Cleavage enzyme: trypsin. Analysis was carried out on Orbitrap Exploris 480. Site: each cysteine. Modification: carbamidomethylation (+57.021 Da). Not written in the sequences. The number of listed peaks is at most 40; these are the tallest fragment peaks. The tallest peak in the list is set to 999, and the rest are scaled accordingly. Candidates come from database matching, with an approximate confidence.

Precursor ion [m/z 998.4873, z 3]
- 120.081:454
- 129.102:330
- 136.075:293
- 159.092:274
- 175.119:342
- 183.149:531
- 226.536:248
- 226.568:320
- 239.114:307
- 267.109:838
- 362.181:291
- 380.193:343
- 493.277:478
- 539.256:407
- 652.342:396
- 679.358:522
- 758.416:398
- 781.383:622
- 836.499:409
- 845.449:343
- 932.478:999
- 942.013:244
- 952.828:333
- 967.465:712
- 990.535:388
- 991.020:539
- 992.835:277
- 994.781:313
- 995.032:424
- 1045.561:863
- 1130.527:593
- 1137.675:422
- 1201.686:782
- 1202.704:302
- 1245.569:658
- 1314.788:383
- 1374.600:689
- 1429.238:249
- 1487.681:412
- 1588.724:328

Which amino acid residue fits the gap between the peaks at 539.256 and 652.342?
Here the gap is 113.086, a match for leucine or isoleucine (L/I) with its residue mass of 113.084.

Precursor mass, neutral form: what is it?
It comes to 2992.440 Da, via (m/z − 1.00728) × 3.

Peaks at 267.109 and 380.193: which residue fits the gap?
Measured gap 113.084 versus residue mass 113.084: a match to leucine or isoleucine (L/I).

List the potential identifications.
  HELLWKPIEQMTLEDYWEIYNSR	0.99

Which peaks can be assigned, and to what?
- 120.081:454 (none)
- 129.102:330 (none)
- 136.075:293 (immonium Y)
- 159.092:274 (immonium W)
- 175.119:342 (y1)
- 183.149:531 (none)
- 226.536:248 (none)
- 226.568:320 (none)
- 239.114:307 (a2)
- 267.109:838 (b2)
- 362.181:291 (b3-H2O)
- 380.193:343 (b3)
- 493.277:478 (b4)
- 539.256:407 (y4)
- 652.342:396 (y5)
- 679.358:522 (b5)
- 758.416:398 (none)
- 781.383:622 (y6)
- 836.499:409 (none)
- 845.449:343 (none)
- 932.478:999 (b15²⁺)
- 942.013:244 (none)
- 952.828:333 (none)
- 967.465:712 (y7)
- 990.535:388 (none)
- 991.020:539 (none)
- 992.835:277 (none)
- 994.781:313 (none)
- 995.032:424 (none)
- 1045.561:863 (none)
- 1130.527:593 (y8)
- 1137.675:422 (none)
- 1201.686:782 (none)
- 1202.704:302 (none)
- 1245.569:658 (none)
- 1314.788:383 (none)
- 1374.600:689 (y10)
- 1429.238:249 (none)
- 1487.681:412 (y11)
- 1588.724:328 (y12)

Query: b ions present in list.
b2, b3, b4, b5 and b15.